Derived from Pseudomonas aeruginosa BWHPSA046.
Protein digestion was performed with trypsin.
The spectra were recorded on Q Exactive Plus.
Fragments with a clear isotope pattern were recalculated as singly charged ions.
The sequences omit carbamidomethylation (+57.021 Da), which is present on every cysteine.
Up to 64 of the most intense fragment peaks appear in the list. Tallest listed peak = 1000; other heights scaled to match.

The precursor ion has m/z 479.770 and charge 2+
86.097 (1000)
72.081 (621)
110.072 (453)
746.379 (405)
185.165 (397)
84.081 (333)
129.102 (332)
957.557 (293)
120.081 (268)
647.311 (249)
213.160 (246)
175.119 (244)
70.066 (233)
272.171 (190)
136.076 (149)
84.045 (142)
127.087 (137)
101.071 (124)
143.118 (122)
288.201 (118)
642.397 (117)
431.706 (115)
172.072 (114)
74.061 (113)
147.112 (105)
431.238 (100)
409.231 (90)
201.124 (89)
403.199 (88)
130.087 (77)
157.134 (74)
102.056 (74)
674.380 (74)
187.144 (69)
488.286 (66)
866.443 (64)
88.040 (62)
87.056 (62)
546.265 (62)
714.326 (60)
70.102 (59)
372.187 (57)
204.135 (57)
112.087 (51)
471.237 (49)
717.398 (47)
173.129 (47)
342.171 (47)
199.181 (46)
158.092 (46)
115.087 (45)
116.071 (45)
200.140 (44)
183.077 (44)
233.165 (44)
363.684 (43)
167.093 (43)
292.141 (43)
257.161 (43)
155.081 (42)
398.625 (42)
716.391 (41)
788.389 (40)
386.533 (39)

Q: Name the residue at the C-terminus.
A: Arginine, written R.

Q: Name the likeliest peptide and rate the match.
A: VLVTDAANR, 0.99

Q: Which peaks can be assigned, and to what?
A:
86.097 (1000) L/I immonium
72.081 (621) V immonium
110.072 (453) n/a
746.379 (405) y7
185.165 (397) a2
84.081 (333) n/a
129.102 (332) n/a
957.557 (293) n/a
120.081 (268) n/a
647.311 (249) y6
213.160 (246) b2
175.119 (244) y1
70.066 (233) n/a
272.171 (190) n/a
136.076 (149) n/a
84.045 (142) n/a
127.087 (137) n/a
101.071 (124) n/a
143.118 (122) n/a
288.201 (118) n/a
642.397 (117) n/a
431.706 (115) n/a
172.072 (114) n/a
74.061 (113) T immonium
147.112 (105) n/a
431.238 (100) y4
409.231 (90) n/a
201.124 (89) n/a
403.199 (88) n/a
130.087 (77) n/a
157.134 (74) n/a
102.056 (74) n/a
674.380 (74) n/a
187.144 (69) n/a
488.286 (66) n/a
866.443 (64) n/a
88.040 (62) D immonium
87.056 (62) N immonium
546.265 (62) y5
714.326 (60) n/a
70.102 (59) n/a
372.187 (57) n/a
204.135 (57) n/a
112.087 (51) R-NH3 immonium
471.237 (49) n/a
717.398 (47) n/a
173.129 (47) n/a
342.171 (47) n/a
199.181 (46) n/a
158.092 (46) y1-NH3
115.087 (45) n/a
116.071 (45) n/a
200.140 (44) n/a
183.077 (44) n/a
233.165 (44) n/a
363.684 (43) n/a
167.093 (43) n/a
292.141 (43) n/a
257.161 (43) n/a
155.081 (42) n/a
398.625 (42) n/a
716.391 (41) n/a
788.389 (40) n/a
386.533 (39) n/a

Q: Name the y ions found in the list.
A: y1, y4, y5, y6 and y7.

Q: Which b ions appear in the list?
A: b2.

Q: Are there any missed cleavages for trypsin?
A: There are none.